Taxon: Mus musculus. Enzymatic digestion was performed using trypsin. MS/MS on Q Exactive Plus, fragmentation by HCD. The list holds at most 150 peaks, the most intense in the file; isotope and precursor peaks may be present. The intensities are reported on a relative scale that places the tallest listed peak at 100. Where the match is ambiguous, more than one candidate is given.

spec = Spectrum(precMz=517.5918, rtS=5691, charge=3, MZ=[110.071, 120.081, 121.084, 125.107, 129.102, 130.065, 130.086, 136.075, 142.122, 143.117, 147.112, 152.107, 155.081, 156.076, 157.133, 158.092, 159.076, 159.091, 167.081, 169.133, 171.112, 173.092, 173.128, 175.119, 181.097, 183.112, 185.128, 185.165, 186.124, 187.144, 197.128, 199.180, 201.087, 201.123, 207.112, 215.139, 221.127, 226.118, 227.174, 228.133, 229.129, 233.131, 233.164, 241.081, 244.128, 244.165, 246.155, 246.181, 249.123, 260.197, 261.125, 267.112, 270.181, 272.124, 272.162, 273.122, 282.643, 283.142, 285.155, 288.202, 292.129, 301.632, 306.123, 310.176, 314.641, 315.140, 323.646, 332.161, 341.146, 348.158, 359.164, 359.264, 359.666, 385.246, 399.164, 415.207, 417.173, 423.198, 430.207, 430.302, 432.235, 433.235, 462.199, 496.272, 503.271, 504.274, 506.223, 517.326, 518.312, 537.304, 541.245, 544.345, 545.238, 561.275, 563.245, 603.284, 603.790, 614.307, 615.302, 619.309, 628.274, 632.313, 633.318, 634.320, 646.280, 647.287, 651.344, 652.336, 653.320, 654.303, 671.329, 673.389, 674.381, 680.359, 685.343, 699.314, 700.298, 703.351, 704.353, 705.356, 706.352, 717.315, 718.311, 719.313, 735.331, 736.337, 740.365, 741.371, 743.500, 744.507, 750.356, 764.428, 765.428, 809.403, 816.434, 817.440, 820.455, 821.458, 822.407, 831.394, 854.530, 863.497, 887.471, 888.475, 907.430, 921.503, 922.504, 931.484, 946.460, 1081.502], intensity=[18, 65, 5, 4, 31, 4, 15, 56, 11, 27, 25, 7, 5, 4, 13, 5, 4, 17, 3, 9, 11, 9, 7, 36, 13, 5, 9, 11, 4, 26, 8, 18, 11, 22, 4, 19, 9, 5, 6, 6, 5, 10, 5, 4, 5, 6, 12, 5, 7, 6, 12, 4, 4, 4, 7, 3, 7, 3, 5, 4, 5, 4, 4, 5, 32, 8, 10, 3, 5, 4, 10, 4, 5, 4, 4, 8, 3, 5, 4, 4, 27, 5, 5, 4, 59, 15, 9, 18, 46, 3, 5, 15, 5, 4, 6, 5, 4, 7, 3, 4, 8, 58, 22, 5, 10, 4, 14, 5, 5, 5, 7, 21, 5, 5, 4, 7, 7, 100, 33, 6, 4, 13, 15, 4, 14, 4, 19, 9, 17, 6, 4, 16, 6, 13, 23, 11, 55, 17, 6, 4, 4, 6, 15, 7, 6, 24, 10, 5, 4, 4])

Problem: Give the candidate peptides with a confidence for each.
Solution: M[Oxidation]LSNTTAIAEAWAR
Reliability: almost certain, 99%

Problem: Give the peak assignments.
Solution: 175.119 is y1+ +R; 246.155 is y2+ +A; 432.235 is y3+ +W; 503.271 is y4+ +A; 632.313 is y5+ +E; 703.351 is y6+ +A; 816.434 is y7+ +I; 887.471 is y8+ +A; 261.125 is b2+ +M[Oxidation]L; 348.158 is b3+ +S; 462.199 is b4+ +N; 563.245 is b5+ +T; 735.331 is b7+ +TA; 158.092 is y1-NH3+; 229.129 is y2-NH3+; 415.207 is y3-NH3+; 614.307 is y5-H2O+; 685.343 is y6-H2O+; 197.128 is b2-CH4SO+; 545.238 is b5-H2O+; 646.280 is b6-H2O+; 717.315 is b7-H2O+; 718.311 is b7-NH3+; 831.394 is b8-NH3+; 233.131 is a2+; 272.124 is internal AEA; 159.091 is imm(W); 433.235 is y3+ isotope; 504.274 is y4+ isotope; 633.318 is y5+ isotope; 634.320 is y5+ 2nd isotope; 647.287 is b6-H2O+ isotope; 704.353 is y6+ isotope; 705.356 is y6+ 2nd isotope; 719.313 is b7-NH3+ isotope; 736.337 is b7+ isotope; 817.440 is y7+ isotope; 888.475 is y8+ isotope

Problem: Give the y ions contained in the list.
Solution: y1, y2, y3, y4, y5, y6, y7 and y8.